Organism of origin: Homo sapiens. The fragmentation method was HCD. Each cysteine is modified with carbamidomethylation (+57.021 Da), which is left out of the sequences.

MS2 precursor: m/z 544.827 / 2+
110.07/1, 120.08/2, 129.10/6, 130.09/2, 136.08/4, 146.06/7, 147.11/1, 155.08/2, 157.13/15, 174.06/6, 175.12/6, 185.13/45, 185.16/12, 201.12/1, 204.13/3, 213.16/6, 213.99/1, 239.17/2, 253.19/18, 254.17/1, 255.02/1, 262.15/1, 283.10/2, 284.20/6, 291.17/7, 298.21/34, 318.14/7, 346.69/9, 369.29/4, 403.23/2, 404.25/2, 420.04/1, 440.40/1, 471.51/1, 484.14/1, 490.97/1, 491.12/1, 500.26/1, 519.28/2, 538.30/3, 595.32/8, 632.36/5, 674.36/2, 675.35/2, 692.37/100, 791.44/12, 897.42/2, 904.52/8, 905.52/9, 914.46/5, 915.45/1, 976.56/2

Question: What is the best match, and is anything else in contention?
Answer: IAIVPGYISR
Certainty: 0.99

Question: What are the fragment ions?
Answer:
* 175.12 = y1
* 262.15 = y2
* 538.30 = y4
* 595.32 = y5
* 692.37 = y6
* 346.69 = y6(2+)
* 791.44 = y7
* 904.52 = y8
* 185.13 = b2
* 298.21 = b3
* 674.36 = y6-18
* 675.35 = y6-17
* 157.13 = a2
* 155.08 = int PG
* 185.16 = int IV-28
* 201.12 = int IS
* 213.16 = int IV
* 284.20 = int AIV
* 318.14 = int PGY
* 136.08 = immonium Y
* 905.52 = y8+i

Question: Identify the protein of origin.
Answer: Dolichyl-diphosphooligosaccharide--protein glycosyltransferase subunit STT3B (STT3B, Q8TCJ2), residues 205 to 214.

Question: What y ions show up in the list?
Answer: y1, y2, y4, y5, y6, y7 and y8.

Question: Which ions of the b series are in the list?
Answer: b2 and b3.

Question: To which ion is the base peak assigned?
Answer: Peak at m/z 692.37, assigned y6: the last 6 residues (PGYISR), charge 1+.